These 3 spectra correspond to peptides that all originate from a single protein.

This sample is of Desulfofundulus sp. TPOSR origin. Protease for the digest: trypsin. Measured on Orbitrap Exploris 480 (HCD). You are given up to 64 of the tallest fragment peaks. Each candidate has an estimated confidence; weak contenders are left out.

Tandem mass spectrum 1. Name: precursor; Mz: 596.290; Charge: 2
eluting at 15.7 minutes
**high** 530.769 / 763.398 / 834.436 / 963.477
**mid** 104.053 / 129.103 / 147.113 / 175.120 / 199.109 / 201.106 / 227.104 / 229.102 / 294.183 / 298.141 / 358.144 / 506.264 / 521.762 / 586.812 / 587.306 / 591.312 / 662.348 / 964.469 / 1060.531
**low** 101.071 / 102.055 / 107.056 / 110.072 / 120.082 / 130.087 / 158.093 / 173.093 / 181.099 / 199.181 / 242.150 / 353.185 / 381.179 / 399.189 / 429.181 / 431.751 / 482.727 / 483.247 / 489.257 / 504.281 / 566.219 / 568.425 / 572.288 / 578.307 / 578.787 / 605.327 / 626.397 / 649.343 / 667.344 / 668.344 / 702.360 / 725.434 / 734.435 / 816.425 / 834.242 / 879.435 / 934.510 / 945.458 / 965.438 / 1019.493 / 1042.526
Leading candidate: MPEATASTIDR (99%)
Marked peaks: 102.055 immonium E, 104.053 immonium M, 158.093 y1-NH3, 173.093 int AT, 175.120 y1, 199.109 int PE-CO, 201.106 a2, 227.104 int PE, 229.102 b2, 298.141 int PEA, 358.144 b3, 399.189 int PEAT, 429.181 b4, 504.281 y4, 521.762 y10-H2O 2+, 530.769 y10 2+, 591.312 y5, 662.348 y6, 763.398 y7, 816.425 y8-H2O, 834.436 y8, 963.477 y9, 1042.526 y10-H2O, 1060.531 y10

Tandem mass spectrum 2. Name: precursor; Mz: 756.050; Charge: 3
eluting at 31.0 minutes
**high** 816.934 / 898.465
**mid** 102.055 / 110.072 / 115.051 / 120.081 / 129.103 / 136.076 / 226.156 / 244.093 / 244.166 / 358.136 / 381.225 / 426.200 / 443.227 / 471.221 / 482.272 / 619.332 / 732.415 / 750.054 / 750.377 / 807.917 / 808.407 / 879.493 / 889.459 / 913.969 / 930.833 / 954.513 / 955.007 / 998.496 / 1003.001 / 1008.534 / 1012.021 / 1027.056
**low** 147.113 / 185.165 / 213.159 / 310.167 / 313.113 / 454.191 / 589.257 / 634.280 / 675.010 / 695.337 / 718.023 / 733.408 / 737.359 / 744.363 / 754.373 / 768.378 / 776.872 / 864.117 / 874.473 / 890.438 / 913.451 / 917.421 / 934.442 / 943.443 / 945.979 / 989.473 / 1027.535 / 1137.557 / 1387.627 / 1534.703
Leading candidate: GGENIYPREIEEFLHTHPK (99%)
Marked peaks: 102.055 immonium E, 110.072 immonium H, 115.051 b2, 120.081 immonium F, 129.103 y1-H2O, 136.076 immonium Y, 147.113 y1, 226.156 y2-H2O, 244.093 b3, 244.166 y2, 310.167 y5 2+, 358.136 b4, 381.225 y3, 443.227 a5, 454.191 b5-NH3, 471.221 b5, 482.272 y4, 619.332 y5, 634.280 b6, 732.415 y6, 750.054 precursor-H2O 3+, 750.377 precursor-NH3 3+, 754.373 int PREIEE, 807.917 y13-H2O 2+, 808.407 y13-NH3 2+, 816.934 y13 2+, 879.493 y7, 889.459 y14-H2O 2+, 898.465 y14 2+, 934.442 b16-H2O 2+, 943.443 b16 2+, 945.979 y15-H2O 2+, 955.007 y15 2+, 1003.001 b17-H2O 2+, 1008.534 y8, 1012.021 y16 2+, 1137.557 y9, 1387.627 b12, 1534.703 b13

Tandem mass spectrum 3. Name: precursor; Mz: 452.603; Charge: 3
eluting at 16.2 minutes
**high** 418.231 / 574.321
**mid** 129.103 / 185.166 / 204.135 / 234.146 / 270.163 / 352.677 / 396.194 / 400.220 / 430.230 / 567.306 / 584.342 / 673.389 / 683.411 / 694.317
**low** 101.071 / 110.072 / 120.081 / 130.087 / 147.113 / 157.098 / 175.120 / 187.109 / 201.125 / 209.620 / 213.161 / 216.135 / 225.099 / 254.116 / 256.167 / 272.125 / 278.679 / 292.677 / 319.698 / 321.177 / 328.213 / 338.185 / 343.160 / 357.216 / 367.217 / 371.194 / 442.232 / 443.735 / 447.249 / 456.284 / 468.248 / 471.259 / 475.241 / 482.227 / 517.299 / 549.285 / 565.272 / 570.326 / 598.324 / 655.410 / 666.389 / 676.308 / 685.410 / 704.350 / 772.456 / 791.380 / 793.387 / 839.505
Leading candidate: IKDVQVVGVPSSK (99%)
Marked peaks: 101.071 immonium Q, 129.103 y1-H2O, 130.087 y1-NH3, 147.113 y1, 157.098 int VG, 209.620 y4 2+, 216.135 y2-H2O, 234.146 y2, 254.116 int PSS-H2O, 256.167 int VVG, 272.125 int PSS, 292.677 b5 2+, 321.177 y3, 343.160 int DVQ, 357.216 b3, 371.194 int VPSS, 400.220 y4-H2O, 418.231 y4, 442.232 int DVQV, 456.284 b4, 471.259 int KDVQ, 517.299 y5, 574.321 y6, 584.342 b5, 666.389 b6-NH3, 673.389 y7, 683.411 b6, 772.456 y8, 839.505 b8

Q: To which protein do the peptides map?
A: Fatty-acyl-CoA synthase (SAMN02745219_01463, A0A1M6FGX7, Desulfofundulus thermosubterraneus).

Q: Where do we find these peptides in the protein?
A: MPEATASTIDR (405-415), GGENIYPREIEEFLHTHPK (446-464), IKDVQVVGVPSSK (465-477).

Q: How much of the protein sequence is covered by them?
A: The covered part amounts to 43 of 554 residues (8%).